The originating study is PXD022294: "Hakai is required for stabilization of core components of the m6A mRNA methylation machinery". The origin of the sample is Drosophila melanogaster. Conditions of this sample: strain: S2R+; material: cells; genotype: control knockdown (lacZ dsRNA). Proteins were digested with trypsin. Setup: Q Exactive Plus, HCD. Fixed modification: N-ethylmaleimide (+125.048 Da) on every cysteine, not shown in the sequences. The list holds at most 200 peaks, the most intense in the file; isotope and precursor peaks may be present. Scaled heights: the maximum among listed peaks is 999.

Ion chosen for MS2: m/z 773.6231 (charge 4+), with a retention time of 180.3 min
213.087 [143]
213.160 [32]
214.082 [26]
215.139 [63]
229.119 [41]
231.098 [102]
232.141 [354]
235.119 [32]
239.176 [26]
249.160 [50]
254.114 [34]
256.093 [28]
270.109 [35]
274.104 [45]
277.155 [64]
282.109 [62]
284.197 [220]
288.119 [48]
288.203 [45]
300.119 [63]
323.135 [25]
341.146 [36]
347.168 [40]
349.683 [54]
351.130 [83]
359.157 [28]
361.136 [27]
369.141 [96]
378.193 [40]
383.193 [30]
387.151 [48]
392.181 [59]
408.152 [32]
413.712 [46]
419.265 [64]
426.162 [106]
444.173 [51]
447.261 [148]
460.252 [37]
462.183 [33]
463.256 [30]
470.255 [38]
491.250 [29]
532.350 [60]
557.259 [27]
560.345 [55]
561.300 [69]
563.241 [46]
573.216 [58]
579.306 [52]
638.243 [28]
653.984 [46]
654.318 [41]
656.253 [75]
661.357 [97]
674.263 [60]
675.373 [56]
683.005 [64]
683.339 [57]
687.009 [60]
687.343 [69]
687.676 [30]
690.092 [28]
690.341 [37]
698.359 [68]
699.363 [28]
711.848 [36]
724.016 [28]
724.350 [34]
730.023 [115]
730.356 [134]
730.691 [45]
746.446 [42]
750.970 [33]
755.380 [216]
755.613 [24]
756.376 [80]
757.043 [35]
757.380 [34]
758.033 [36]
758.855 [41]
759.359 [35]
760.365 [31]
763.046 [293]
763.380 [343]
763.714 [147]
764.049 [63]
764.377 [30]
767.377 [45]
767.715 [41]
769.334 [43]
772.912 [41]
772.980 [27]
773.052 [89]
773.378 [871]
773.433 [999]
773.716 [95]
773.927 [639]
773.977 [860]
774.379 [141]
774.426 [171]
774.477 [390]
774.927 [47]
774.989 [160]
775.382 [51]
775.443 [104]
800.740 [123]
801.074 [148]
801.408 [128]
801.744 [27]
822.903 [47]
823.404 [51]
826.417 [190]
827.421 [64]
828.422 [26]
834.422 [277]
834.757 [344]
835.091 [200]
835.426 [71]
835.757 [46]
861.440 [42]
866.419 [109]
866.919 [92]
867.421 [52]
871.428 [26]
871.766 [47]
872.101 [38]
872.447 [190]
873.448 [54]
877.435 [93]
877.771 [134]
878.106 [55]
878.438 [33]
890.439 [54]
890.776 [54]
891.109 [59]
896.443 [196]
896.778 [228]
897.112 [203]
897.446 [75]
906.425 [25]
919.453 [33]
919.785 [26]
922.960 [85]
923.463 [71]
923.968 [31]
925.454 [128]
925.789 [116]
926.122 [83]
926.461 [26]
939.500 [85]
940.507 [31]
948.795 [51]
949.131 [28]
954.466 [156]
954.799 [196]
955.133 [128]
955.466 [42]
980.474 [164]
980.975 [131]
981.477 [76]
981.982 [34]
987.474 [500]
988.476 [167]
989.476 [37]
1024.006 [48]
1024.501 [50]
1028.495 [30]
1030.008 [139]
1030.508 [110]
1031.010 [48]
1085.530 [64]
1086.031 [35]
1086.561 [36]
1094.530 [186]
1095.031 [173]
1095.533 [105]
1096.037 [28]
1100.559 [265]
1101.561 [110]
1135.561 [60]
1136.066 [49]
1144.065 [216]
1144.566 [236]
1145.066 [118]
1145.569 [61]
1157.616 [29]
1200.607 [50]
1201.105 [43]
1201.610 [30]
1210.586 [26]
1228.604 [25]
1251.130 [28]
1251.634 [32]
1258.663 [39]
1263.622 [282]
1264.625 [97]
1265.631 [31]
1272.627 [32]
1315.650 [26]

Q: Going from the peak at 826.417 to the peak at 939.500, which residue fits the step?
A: The gap amounts to 113.083; the matching residue is leucine or isoleucine (L/I) at residue mass 113.084.

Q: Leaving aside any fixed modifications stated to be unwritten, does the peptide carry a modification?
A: The answer is no.

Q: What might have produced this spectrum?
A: ETSSGETIVEVDLSKEDDAFLAGHTIDGR (prob. 99%)

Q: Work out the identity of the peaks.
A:
213.087 → b2-H2O
213.160 → int IV
215.139 → int TI
229.119 → int VE
231.098 → b2
232.141 → y2
256.093 → int SGE-H2O
270.109 → int GET-H2O
274.104 → int SGE
288.119 → int GET
300.119 → b3-H2O
347.168 → y3
349.683 → y6++
361.136 → int SSGE
378.193 → y7++
387.151 → b4-H2O
413.712 → y8++
444.173 → b5-H2O
460.252 → y4
462.183 → b5
470.255 → y9++
561.300 → y5
573.216 → b6-H2O
579.306 → y11++
653.984 → y18+++
654.318 → y18+++ isotope
674.263 → b7-H2O
687.009 → y19+++
687.343 → y19+++ isotope
687.676 → y19+++ 2nd isotope
698.359 → y6
699.363 → y6 isotope
730.023 → y20+++
730.356 → y20+++ isotope
730.691 → y20+++ 2nd isotope
755.380 → y7
758.855 → y14++
759.359 → y14++ isotope
763.046 → y21+++
763.380 → y21+++ isotope
763.714 → y21+++ 2nd isotope
764.049 → y21+++ 3rd isotope
800.740 → y22+++
801.074 → y22+++ isotope
801.408 → y22+++ 2nd isotope
801.744 → y22+++ 3rd isotope
822.903 → y15++
823.404 → y15++ isotope
826.417 → y8
827.421 → y8 isotope
828.422 → y8 2nd isotope
834.422 → y23+++
834.757 → y23+++ isotope
835.091 → y23+++ 2nd isotope
835.426 → y23+++ 3rd isotope
866.419 → y16++
866.919 → y16++ isotope
867.421 → y16++ 2nd isotope
877.435 → y24+++
877.771 → y24+++ isotope
878.106 → y24+++ 2nd isotope
878.438 → y24+++ 3rd isotope
896.443 → y25+++
896.778 → y25+++ isotope
897.112 → y25+++ 2nd isotope
897.446 → y25+++ 3rd isotope
922.960 → y17++
923.463 → y17++ isotope
923.968 → y17++ 2nd isotope
925.454 → y26+++
925.789 → y26+++ isotope
926.122 → y26+++ 2nd isotope
926.461 → y26+++ 3rd isotope
939.500 → y9
940.507 → y9 isotope
954.466 → y27+++
954.799 → y27+++ isotope
955.133 → y27+++ 2nd isotope
955.466 → y27+++ 3rd isotope
980.474 → y18++
980.975 → y18++ isotope
981.477 → y18++ 2nd isotope
981.982 → y18++ 3rd isotope
1030.008 → y19++
1030.508 → y19++ isotope
1031.010 → y19++ 2nd isotope
1085.530 → y20-H2O++
1086.031 → y20-H2O++ isotope
1086.561 → y10
1094.530 → y20++
1095.031 → y20++ isotope
1095.533 → y20++ 2nd isotope
1096.037 → y20++ 3rd isotope
1135.561 → y21-NH3++
1136.066 → y21-NH3++ isotope
1144.065 → y21++
1144.566 → y21++ isotope
1145.066 → y21++ 2nd isotope
1145.569 → y21++ 3rd isotope
1157.616 → y11
1200.607 → y22++
1201.105 → y22++ isotope
1201.610 → y22++ 2nd isotope
1251.130 → y23++
1251.634 → y23++ isotope
1272.627 → y12
1315.650 → y24++